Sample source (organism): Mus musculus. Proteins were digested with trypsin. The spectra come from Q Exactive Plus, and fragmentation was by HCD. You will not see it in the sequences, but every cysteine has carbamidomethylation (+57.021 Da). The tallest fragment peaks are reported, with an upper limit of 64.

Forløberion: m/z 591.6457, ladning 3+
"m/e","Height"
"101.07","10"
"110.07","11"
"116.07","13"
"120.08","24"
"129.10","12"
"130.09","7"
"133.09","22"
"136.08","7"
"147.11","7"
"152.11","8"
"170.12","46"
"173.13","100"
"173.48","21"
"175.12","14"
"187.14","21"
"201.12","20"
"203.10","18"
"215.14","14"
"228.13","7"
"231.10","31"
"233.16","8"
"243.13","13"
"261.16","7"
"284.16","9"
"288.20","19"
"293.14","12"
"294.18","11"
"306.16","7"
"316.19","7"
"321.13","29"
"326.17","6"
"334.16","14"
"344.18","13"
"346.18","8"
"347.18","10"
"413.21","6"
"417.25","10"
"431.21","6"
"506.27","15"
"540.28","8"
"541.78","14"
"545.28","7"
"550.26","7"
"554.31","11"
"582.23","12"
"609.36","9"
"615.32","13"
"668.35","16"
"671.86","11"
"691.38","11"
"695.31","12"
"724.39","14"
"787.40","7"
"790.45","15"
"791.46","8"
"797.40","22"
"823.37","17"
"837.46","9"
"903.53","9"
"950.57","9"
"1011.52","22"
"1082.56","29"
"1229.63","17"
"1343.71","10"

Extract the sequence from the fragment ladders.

At charge 3+, a precursor m/z of 591.6457 gives a neutral mass of 1771.915 Da.

The y-ion series, read from the C-terminus, with a start of 19.018 (water plus a proton):
y1 175.12: +156.10 = R
y2 288.20: +113.08 = L/I
y3 417.25: +129.05 = E
y4 554.31: +137.06 = H
y5 668.35: +114.04 = N
y6 797.40: +129.05 = E
y? 1011.52: +214.12 = a gap that fits L/I + T (order open)
y? 1082.56: +71.04 = A
y? 1229.63: +147.07 = F
From the end of the y ladder to the whole peptide (MH+): 543.29 = a stretch that the mass alone does not identify

The b ions, taken from the N-terminus, build up from a proton (1.007):
b2 201.12: +200.11 = a gap that fits L/I + S, or T + V (order open)
b4 431.21: +230.09 = a gap that fits E + T, or M + V (order open)

Between the cleavages of b 431.21 and y 1229.63, by the precursor mass: 113.09 = L/I

Result: [200.11 Da][230.09 Da]LFA[214.12 Da]ENHELR, incomplete where a mass is shown. Mass does not tell L from I, so L stands for either.

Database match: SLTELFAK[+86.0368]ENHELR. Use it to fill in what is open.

200.11 Da is SL, whose residues add up to 200.116.
230.09 Da is TE, whose residues add up to 230.090.
214.12 Da is K[+86.0368], whose residues add up to 214.132.
Peptide mass: 1771.910 Da (calculated).

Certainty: probable
Identified fragments:
- immonium H, 110.07
- immonium F, 120.08
- a2, 173.13
- y1, 175.12
- internal-LT-CO, 187.14
- b2, 201.12
- internal-TE-CO, 203.10
- internal-LT, 215.14
- internal-TE, 231.10
- internal-LF-CO, 233.16
- internal-EL, 243.13
- internal-LF, 261.16
- b3-H2O, 284.16
- y2, 288.20
- internal-K[+86.0368]E-CO, 316.19
- y5-NH3++, 326.17
- internal-K[+86.0368]E, 344.18
- b4-H2O, 413.21
- y3, 417.25
- b4, 431.21
- y7++, 506.27
- y8++, 541.78
- y4, 554.31
- y9++, 615.32
- y5, 668.35
- y10++, 671.86
- y6, 797.40
- y7, 1011.52
- y8, 1082.56
- y9, 1229.63